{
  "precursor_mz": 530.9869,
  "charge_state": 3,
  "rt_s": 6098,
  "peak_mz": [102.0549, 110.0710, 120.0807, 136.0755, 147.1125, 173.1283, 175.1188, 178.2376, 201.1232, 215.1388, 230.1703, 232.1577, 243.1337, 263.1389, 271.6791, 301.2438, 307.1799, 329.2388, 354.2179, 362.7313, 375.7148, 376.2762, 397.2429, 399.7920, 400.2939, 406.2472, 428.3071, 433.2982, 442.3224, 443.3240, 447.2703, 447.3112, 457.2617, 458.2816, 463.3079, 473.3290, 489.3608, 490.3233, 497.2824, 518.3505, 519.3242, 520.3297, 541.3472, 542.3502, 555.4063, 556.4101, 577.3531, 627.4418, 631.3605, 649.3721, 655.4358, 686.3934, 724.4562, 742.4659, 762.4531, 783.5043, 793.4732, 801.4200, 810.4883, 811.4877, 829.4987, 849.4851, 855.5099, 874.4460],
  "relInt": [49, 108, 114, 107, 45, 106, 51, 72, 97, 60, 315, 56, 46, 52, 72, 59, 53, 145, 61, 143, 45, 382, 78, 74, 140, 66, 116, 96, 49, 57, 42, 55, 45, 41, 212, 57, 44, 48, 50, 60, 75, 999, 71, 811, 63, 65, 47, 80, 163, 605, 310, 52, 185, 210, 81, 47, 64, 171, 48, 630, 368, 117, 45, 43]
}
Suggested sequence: [+229.1629]-VVNISSLEGSK[+229.1629] 0.99
PTMs: a TMT 6/10/11-plex tag on the N-terminus and a TMT 6/10/11-plex tag on K11
Error: -0.3 ppm
Explained intensity: 70%
Cleavages seen: 10 of 10
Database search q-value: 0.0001
Protein match: Carbonyl reductase (NADPH) (CBR3, A0ABI8AHP1)
Residues: 135-145
Protein's organism: Felis catus
Order not shown by the fragments: none
Labelled peaks: immonium E (102.0549); internal IS-CO (173.1283); internal IS (201.1232); internal LE-CO (215.1388); intact tag (230.1703); y2²⁺ (232.1577); internal LE (243.1337); a1 (301.2438); b1 (329.2388); y1 (376.2762); b2 (428.3071); y2 (463.3079); y3 (520.3297); b3 (542.3502); a4 (627.4418); y4-H2O (631.3605); y4 (649.3721); b4 (655.4358); b5-H2O (724.4562); b5 (742.4659); y5 (762.4531); b6-H2O (811.4877); b6 (829.4987); y6 (849.4851)

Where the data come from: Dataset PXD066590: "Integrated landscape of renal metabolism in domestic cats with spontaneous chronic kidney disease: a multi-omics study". Sample origin: Felis catus. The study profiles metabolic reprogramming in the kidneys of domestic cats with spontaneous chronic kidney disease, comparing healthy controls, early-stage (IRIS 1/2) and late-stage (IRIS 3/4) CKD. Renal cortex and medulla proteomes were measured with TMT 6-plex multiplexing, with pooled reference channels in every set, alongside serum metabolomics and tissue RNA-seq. Experimental condition: material: kidney medulla. The digest was prepared with trypsin. The peptides were measured on Orbitrap Fusion Lumos.